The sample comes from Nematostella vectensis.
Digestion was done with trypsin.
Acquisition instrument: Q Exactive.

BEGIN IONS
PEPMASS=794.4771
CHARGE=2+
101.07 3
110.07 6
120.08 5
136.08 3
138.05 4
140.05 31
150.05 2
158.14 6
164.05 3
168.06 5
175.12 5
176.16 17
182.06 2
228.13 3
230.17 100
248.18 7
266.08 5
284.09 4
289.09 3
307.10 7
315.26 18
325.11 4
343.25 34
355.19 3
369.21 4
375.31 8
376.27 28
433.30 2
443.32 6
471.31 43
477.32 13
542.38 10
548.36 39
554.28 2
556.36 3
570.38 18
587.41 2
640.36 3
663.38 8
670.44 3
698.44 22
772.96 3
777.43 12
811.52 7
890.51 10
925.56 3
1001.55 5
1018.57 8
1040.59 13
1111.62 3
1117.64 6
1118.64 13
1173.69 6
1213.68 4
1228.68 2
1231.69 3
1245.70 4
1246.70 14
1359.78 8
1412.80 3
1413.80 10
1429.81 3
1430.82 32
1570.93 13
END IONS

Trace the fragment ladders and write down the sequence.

The precursor's neutral mass is 1586.940 Da, given m/z 794.4771 and charge 2+.

y ladder, read from the C-terminal end, beginning with water plus a proton (19.018):
y1 376.27: +357.25 = K(+229.16)
y2 477.32: +101.05 = T
y3 548.36: +71.04 = A
y4 663.38: +115.02 = D
y5 777.43: +114.05 = N
y6 890.51: +113.08 = L/I
y7 1018.57: +128.06 = Q
y8 1117.64: +99.07 = V
y9 1245.70: +128.06 = Q
Between the last y ion and the whole peptide (MH+): 342.25 = L/I with the terminal +229.16

The b ions, taken from the N-terminus, build up from a proton (1.007):
b1 343.25: +342.24 = L/I with the terminal +229.16
b2 471.31: +128.06 = Q
b3 570.38: +99.07 = V
b4 698.44: +128.06 = Q
b5 811.52: +113.08 = L/I
b6 925.56: +114.04 = N
b7 1040.59: +115.03 = D
b8 1111.62: +71.03 = A
(MH+ - H2O) less the final b ion: 458.32 = a gap (could be K(+229.16) + T, in either order)

The match is the peptide (tmt)-LQVQLNDATK(tmt). Its calculated mass is 1586.940 Da. The mass differences alone cannot distinguish L from I.

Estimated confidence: 99%
Fragment annotation:
immonium Q: 101.07
QV internal: 228.13
tag ion: 230.17
a1: 315.26
b1: 343.25
y1: 376.27
a2: 443.32
b2: 471.31
y2: 477.32
a3: 542.38
y3: 548.36
b3: 570.38
y4: 663.38
a4: 670.44
b4: 698.44
y5: 777.43
b5: 811.52
y6: 890.51
b6: 925.56
y7: 1018.57
b7: 1040.59
b8: 1111.62
y8: 1117.64
y9: 1245.70